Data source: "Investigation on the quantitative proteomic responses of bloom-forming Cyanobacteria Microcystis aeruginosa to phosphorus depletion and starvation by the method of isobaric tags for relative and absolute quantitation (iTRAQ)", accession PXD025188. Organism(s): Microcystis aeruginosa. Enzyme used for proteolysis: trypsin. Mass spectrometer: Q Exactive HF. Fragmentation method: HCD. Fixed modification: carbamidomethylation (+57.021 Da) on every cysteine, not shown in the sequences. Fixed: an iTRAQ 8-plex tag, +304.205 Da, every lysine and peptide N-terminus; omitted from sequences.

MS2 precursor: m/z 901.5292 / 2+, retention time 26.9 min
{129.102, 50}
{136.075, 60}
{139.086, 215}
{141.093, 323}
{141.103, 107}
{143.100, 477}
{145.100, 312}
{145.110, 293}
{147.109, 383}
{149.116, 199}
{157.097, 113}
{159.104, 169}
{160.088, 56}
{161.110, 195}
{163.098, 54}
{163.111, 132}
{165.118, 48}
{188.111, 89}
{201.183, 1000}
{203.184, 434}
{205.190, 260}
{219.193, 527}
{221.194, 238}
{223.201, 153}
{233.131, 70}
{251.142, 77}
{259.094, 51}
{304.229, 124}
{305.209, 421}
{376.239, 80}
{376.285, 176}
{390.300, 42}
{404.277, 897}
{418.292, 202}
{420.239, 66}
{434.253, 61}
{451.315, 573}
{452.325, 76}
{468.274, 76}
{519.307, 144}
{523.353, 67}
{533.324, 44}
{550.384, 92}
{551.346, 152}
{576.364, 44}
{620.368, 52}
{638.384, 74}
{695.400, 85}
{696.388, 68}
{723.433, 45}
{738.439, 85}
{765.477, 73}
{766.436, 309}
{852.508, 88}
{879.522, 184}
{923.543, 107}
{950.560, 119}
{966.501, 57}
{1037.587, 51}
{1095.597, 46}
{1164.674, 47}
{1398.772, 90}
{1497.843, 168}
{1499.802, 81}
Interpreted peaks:
| m/z | ion |
|---|---|
| 451.315 | y1 |
| 550.384 | y2 |
| 765.477 | y5 |
| 852.508 | y6 |
| 923.543 | y7 |
| 1164.674 | y10 |
| 1398.772 | y12 |
| 404.277 | b1 |
| 551.346 | b2 |
| 638.384 | b3 |
| 695.400 | b4 |
| 766.436 | b5 |
| 879.522 | b6 |
| 950.560 | b7 |
| 1037.587 | b8 |
| 620.368 | b3-H2O |
| 376.285 | a1 |
| 523.353 | a2 |
| 738.439 | a5 |
| 305.209 | whole tag |
Top candidate: VFSGAIASGGTVK
Assignment confidence: 99%
Other possibilities: none in contention
Molecular formula: C67[13C]14H136N20[15N]2O23
Matched intensity: 33%
Backbone bonds with an ion: 10 of 12
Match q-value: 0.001
Precursor neutral mass: 1801.044 Da